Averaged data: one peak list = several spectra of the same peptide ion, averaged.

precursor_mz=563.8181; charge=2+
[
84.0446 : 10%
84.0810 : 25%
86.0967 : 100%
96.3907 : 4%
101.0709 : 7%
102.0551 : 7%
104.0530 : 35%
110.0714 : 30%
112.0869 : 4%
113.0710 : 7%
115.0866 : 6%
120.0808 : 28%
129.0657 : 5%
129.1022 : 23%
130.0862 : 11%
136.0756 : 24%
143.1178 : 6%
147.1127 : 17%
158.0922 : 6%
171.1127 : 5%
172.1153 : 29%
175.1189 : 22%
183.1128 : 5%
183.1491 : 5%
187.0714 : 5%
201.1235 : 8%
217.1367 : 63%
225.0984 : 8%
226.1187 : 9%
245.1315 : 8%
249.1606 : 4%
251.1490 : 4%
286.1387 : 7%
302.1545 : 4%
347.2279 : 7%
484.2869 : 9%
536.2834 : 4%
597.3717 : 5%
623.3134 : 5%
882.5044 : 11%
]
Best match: MLGEVIHSLK, probability 99%
Theoretical neutral mass: 1125.6216 Da
Share of listed intensity explained: 71%
Bond coverage: 6 of 9
Ions assigned: 147.1127: y1, 347.2279: y3, 484.2869: y4, 597.3717: y5, 882.5044: y8, 245.1315: b2, 302.1545: b3, 129.1022: y1-18, 130.0862: y1-17, 217.1367: a2, 143.1178: LG-28 internal, 171.1127: LG internal, 183.1128: SL-18 internal, 187.0714: GE internal, 201.1235: SL internal, 225.0984: HS internal, 251.1490: IH internal, 286.1387: GEV internal, 84.0446: imm(E-18), 84.0810: imm(K-17), 86.0967: imm(L/I), 102.0551: imm(E), 104.0530: imm(M), 110.0714: imm(H)

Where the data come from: Species: Escherichia coli. Fragmentation by HCD.